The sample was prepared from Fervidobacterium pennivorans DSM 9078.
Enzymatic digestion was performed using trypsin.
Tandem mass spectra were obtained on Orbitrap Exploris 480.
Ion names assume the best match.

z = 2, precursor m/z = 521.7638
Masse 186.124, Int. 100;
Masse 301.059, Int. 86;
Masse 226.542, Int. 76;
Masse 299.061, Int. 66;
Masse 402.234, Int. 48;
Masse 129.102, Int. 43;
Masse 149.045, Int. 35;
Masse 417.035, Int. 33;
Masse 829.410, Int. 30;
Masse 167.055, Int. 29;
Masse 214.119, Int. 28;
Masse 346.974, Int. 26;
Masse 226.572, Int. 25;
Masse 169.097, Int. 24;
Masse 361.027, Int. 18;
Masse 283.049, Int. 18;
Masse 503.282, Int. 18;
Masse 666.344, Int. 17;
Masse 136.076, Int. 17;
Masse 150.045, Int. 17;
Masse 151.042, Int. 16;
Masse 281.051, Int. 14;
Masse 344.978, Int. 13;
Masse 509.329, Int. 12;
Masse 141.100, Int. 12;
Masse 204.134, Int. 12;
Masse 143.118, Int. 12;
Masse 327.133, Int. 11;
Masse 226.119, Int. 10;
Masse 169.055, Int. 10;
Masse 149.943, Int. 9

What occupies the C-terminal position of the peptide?
K = lysine.

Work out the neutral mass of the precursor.
Taking the proton mass 1.00728 off the m/z and then multiplying by 2 gives 1041.513 Da.

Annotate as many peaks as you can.
129.10 y(1)-H2O; 136.08 imm Y; 186.12 a(2); 204.13 y(2); 214.12 b(2); 402.23 y(4); 503.28 y(5); 666.34 y(6); 829.41 y(7)

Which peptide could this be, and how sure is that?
{"NVYYTPTGK": "99%"}

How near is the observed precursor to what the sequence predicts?
Expected m/z 521.7638; deviation -0.1 ppm.